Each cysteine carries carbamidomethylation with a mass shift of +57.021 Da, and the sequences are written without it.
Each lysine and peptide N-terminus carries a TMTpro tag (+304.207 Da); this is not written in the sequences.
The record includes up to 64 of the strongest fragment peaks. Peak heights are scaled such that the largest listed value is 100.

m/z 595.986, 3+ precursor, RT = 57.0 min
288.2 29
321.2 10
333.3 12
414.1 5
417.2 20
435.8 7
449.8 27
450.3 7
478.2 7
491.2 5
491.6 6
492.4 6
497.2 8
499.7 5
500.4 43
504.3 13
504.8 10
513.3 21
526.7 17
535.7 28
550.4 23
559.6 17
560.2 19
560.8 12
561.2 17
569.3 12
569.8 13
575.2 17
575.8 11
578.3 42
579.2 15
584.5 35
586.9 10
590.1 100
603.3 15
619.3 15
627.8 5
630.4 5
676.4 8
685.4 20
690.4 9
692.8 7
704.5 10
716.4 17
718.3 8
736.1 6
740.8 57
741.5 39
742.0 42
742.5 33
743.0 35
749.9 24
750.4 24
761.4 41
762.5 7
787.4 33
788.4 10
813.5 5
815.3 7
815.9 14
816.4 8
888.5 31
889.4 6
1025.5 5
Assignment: ANEAAHTALADELR
Certainty: very strong
Other possibilities: none close
Modified residues: only the fixed ones
Share of listed intensity explained: 49%
Source protein: Methylcrotonyl-CoA carboxylase carboxyl transferase subunit (KY5_2916, A0A291Q923)
Taxon: Streptomyces formicae
Identified fragments: y2 (288.2), y3 (417.2), y8-H2O^2 (435.8), b6^2 (449.8), b7-H2O^2 (491.2), b7^2 (500.4), y9-H2O^2 (504.3), y9^2 (513.3), b8^2 (535.7), y11^2 (584.5), parent-H2O^3 (590.1), y5 (603.3), b3 (619.3), b10^2 (627.8), b11-H2O^2 (676.4), b11^2 (685.4), b4 (690.4), y6 (716.4), b12^2 (750.4), b5 (761.4), b5 iso1 (762.5), y7 (787.4), y7 iso1 (788.4), y8 (888.5), y8 iso1 (889.4), y9 (1025.5)

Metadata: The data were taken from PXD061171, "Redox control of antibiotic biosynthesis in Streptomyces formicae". Sample origin: Streptomyces formicae. The sample: material: whole-cell biomass; medium: SFM agar; time: 5 days growth. Protease: trypsin. Instrument used: Orbitrap Eclipse. Fragmentation used: CID. Fragment m/z values are accurate only to about 0.5.